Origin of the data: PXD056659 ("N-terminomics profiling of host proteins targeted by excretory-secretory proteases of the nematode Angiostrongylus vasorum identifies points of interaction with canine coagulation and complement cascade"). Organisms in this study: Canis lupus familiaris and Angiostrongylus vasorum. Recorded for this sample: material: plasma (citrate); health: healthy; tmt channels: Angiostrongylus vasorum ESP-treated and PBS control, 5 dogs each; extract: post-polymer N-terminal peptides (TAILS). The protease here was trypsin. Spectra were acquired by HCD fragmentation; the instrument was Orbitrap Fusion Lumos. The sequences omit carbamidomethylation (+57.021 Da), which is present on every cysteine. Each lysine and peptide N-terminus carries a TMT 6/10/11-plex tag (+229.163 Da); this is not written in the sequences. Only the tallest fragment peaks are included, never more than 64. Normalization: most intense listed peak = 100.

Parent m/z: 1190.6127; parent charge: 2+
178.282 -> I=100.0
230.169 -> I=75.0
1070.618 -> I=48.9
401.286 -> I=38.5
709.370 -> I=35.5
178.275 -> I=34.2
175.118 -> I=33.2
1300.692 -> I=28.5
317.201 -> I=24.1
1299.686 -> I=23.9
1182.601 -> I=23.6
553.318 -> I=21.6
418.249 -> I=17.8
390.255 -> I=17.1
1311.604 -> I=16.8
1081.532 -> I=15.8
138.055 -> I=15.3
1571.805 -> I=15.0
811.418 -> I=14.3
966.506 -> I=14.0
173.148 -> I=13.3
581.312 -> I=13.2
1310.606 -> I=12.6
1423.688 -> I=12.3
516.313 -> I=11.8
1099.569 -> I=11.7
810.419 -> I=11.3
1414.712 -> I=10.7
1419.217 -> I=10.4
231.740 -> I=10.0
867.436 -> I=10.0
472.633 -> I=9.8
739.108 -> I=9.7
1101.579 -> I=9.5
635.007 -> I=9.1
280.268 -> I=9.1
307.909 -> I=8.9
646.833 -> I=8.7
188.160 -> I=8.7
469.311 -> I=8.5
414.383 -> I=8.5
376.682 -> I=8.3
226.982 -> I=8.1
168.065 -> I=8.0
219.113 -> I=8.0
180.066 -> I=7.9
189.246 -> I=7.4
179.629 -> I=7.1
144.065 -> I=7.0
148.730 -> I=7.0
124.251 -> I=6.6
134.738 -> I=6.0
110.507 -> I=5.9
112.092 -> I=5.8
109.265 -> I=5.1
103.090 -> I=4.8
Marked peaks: 175.118 -> y1, 401.286 -> y3, 516.313 -> y4, 1070.618 -> y9, 1299.686 -> y11, 1414.712 -> y12, 317.201 -> b1, 418.249 -> b2, 581.312 -> b3, 709.370 -> b4, 810.419 -> b5, 867.436 -> b6, 966.506 -> b7, 1081.532 -> b8, 1310.606 -> b10, 1423.688 -> b11, 390.255 -> a2, 553.318 -> a3, 230.169 -> whole tag, 1300.692 -> y11 iso1, 1311.604 -> b10 iso1
Top candidate: STYQTGVDNDLQALEDLLR
Est. probability: 0.99
Modified residues: only the fixed ones
Molecular formula: C99[13C]4H167N26[15N]O37
Theoretical neutral mass: 2379.2121 Da
Share of listed intensity explained: 53%
Backbone bonds with an ion: 13 of 18
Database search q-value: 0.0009
From protein: Fibrinogen gamma chain (FGG, A0A8P0TNR1)
Position in protein: 56-74
Precursor neutral mass: 2379.211 Da
Order not shown by the fragments: N9-D10, Q12-E15